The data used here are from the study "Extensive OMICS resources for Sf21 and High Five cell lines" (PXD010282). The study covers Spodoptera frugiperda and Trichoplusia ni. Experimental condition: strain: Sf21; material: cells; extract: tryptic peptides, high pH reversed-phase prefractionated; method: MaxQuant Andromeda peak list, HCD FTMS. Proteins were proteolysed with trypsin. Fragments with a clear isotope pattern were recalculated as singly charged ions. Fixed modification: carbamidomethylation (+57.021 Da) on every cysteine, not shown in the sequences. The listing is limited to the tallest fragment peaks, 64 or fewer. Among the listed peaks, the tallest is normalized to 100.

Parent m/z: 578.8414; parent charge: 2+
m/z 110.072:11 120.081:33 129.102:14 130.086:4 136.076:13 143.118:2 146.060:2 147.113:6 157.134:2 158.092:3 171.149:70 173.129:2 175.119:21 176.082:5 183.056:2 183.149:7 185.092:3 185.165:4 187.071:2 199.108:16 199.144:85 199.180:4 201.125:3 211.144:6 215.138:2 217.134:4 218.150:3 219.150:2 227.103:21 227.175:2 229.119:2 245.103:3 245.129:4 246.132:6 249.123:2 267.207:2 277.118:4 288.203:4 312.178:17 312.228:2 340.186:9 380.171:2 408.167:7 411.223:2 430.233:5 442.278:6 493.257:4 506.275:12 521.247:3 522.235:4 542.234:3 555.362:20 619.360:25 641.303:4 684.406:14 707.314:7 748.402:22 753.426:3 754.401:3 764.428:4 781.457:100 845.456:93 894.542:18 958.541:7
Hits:
- VVLPELAM[Oxidation]LR (0.60)
- VVLPELAM[Oxidation]IR (0.40)
These differ only by I and L, which have the same mass.
Neutral mass: 1155.668 Da
Peak assignments (top candidate): y1-NH3 at 158.092, a2 at 171.149, y1 at 175.119, internal-LP-CO at 183.149, internal-PE-CO at 199.108, b2 at 199.144, internal-LP at 211.144, internal-PE at 227.103, y2 at 288.203, b3 at 312.228, internal-LPE at 340.186, internal-PELA at 411.223, y4-CH4SO at 442.278, y4 at 506.275, y5-CH4SO at 555.362, y5 at 619.360, y6-CH4SO at 684.406, y6 at 748.402, y7-CH4SO at 781.457, y7 at 845.456, y8-CH4SO at 894.542, y8 at 958.541